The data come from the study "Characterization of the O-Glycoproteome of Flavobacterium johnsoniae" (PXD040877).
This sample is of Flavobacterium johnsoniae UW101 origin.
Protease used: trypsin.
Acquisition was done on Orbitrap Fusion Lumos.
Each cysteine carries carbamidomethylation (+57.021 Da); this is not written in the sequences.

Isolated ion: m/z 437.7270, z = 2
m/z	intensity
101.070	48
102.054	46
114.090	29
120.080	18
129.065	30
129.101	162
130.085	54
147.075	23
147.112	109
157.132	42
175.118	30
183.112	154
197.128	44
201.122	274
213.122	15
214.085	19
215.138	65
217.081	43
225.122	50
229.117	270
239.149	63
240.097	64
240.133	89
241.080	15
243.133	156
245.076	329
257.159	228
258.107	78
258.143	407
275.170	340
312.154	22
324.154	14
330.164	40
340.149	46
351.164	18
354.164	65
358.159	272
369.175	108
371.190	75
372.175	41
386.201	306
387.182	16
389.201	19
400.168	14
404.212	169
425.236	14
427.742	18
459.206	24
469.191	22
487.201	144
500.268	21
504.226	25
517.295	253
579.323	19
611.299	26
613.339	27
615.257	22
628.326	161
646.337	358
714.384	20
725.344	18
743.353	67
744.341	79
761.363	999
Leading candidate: IDELEQK
Match confidence: near certain
Alternatives: none close
PTMs: none | Molecular formula: C37H63N9O15 | Cleavages seen: 6 of 6 | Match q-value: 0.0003 | Taxon: Flavobacterium johnsoniae | Observed mass: 873.439 Da
Identified fragments: {"101.070": "immonium Q", "102.054": "immonium E", "129.101": "y1-H2O", "130.085": "y1-NH3", "147.112": "y1", "201.122": "a2", "215.138": "int. EL-CO", "217.081": "int. DE-CO", "225.122": "int. EL-H2O", "229.117": "b2", "240.097": "int. EQ-H2O", "243.133": "int. EL", "245.076": "int. DE", "257.159": "y2-H2O", "258.107": "int. EQ", "258.143": "y2-NH3", "275.170": "y2", "330.164": "a3", "340.149": "b3-H2O", "354.164": "int. ELE-H2O", "358.159": "b3", "371.190": "int. LEQ", "372.175": "int. ELE", "386.201": "y3-H2O", "387.182": "y3-NH3", "404.212": "y3", "487.201": "int. DELE", "500.268": "y4-NH3", "517.295": "y4", "628.326": "y5-H2O", "646.337": "y5", "743.353": "y6-H2O", "744.341": "y6-NH3", "761.363": "y6"}